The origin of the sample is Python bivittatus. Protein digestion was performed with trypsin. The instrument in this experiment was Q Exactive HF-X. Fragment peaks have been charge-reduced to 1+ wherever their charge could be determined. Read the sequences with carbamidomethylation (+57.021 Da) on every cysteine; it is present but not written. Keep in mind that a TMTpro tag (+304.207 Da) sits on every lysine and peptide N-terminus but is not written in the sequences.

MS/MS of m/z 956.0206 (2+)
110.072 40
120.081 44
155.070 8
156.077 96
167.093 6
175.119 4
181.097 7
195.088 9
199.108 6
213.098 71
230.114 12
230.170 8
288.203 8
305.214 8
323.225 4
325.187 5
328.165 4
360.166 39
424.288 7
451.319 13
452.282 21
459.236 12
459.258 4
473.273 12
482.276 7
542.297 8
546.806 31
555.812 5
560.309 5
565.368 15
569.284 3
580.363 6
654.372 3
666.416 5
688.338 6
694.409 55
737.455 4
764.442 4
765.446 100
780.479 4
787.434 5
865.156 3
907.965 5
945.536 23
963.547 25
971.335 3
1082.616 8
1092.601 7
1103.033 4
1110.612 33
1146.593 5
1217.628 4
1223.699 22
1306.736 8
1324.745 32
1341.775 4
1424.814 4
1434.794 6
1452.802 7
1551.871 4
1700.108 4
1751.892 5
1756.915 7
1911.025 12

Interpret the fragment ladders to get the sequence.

A precursor at m/z 956.0206 with charge 2+ means a neutral mass of 1910.027 Da.

The y-ion series, read from the C-terminus, with a start of 19.018 (water plus a proton):
y1 156.077: +137.059 = H
y2 213.098: +57.021 = G
y3 360.166: +147.068 = F
y4 459.236: +99.070 = V
y6 688.338: +229.102 = a gap (could be Q + T, in either order)
y 1146.593: +458.255 = a stretch that the mass alone does not identify
y 1217.628: +71.035 = A
Gap from the last y ion to MH+: 693.41 = a stretch that the mass alone does not identify

We read the b series from the N-terminus, starting from a proton (1.007):
b1 452.282: +451.275 = F with the terminal +304.21
b2 565.368: +113.086 = L/I
b3 694.409: +129.041 = E
b4 765.446: +71.037 = A
b6 963.547: +198.101 = a gap (could be P + T, in either order)
b7 1110.612: +147.065 = F
b8 1223.699: +113.087 = L/I
b9 1324.745: +101.046 = T
b10 1452.802: +128.057 = Q
b11 1551.871: +99.069 = V
Mass difference, last b ion to MH+ minus H2O: 341.15 = a stretch that the mass alone does not identify

These singly charged ions give only part of the sequence: FLEA{198.101}FLTQVFGH. L stands for leucine or isoleucine, which have the same mass.

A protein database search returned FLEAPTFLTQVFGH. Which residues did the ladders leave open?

PT accounts for the 198.101 gap (calc. 198.100).
Its calculated mass is 1910.026 Da, and the precursor gives 1910.027.

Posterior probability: 99%
Explained peaks:
156.077: y1
213.098: y2
360.166: y3
459.236: y4
688.338: y6
1146.593: y10
1217.628: y11
452.282: b1
565.368: b2
694.409: b3
765.446: b4
963.547: b6
1110.612: b7
1223.699: b8
1324.745: b9
1452.802: b10
1551.871: b11
195.088: y2-H2O
945.536: b6-H2O
1092.601: b7-H2O
1306.736: b9-H2O
1434.794: b10-H2O
424.288: a1
666.416: a3
737.455: a4
1082.616: a7
1424.814: a10
1911.025: p
181.097: PT-H2O internal
199.108: PT internal
230.114: TQ internal
459.258: PTFL internal
560.309: PTFLT internal
110.072: imm(H)
120.081: imm(F)
305.214: cleaved tag